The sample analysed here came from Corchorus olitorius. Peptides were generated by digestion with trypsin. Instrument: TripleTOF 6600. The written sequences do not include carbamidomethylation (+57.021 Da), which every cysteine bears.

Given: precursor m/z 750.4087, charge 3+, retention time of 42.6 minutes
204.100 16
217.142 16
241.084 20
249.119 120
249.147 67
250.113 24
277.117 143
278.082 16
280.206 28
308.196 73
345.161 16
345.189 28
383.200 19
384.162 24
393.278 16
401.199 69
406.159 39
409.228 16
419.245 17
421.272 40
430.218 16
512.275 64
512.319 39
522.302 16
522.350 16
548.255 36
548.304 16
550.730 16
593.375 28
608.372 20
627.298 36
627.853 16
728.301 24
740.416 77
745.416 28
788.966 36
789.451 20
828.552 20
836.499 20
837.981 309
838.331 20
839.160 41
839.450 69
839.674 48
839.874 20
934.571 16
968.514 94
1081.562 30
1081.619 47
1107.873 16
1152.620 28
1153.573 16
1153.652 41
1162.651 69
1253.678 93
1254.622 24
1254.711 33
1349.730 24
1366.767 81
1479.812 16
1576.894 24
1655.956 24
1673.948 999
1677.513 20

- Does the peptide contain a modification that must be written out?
  No.

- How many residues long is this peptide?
  Number of residues: 20.

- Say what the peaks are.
  y4 512.275, y5 627.298, y6 740.416, y7 839.450, y8 968.514, y9 1081.619, y10 1152.620, y11 1253.678, y12 1366.767, y13 1479.812, y14 1576.894, y14++ 788.966, y15 1673.948, b2 277.117, b3 406.159, y12-NH3 1349.730, y15-H2O 1655.956, a2 249.119, int LPP 308.196, int LPPI 421.272

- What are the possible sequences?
  1) FEEGLPPILTALEVLDHSIR 99%

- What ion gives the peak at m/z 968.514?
  The peak at m/z 968.514 belongs to y8, i.e. the last 8 residues (EVLDHSIR), charge 1+.